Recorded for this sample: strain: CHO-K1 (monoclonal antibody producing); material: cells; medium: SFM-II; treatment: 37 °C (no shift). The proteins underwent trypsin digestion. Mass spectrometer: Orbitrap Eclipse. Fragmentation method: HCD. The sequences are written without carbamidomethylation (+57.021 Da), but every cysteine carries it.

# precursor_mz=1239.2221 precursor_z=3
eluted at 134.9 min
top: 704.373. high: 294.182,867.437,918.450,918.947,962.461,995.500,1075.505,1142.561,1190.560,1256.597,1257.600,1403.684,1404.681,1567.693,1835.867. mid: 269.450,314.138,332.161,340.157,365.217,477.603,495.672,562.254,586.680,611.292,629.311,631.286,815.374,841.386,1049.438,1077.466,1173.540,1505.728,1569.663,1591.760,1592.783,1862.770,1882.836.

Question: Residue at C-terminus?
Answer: Lysine, symbol K.

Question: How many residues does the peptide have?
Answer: A total of 31 residues.

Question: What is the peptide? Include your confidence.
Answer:
1. EEKEIADFDIFDDPESPFSTFNFQYPNQAFK | confident

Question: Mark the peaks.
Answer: y2 +FK = 294.182, y3 +A = 365.217, y6 +PNQ = 704.373, y7 +Y = 867.437, y8 +Q = 995.500, y9 +F = 1142.561, y10 +N = 1256.597, y11 +F = 1403.684, y13 +ST = 1591.760, y15 +PF = 1835.867, y15++ = 918.450, b5 = 629.311, b7 +AD = 815.374, b8 +F = 962.461, b9 +D = 1077.466, b10 +I = 1190.560, b13 +FDD = 1567.693, b5-H2O = 611.292, b10-NH3 = 1173.540, b16-H2O = 1862.770, int(PES) = 314.138, int(SPF) = 332.161, y15++ 13C = 918.947, y10 13C = 1257.600, y11 13C = 1404.681

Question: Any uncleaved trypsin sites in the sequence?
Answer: Count: 1. Location: after K3.

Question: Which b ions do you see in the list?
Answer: b5, b7, b8, b9, b10 and b13.

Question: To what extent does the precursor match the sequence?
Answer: The m/z calculates to 1239.2299, so the error is -6.3 ppm.

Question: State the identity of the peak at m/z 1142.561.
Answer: mz=1142.561; ion=y9; description=the last 9 residues (FQYPNQAFK), charge 1+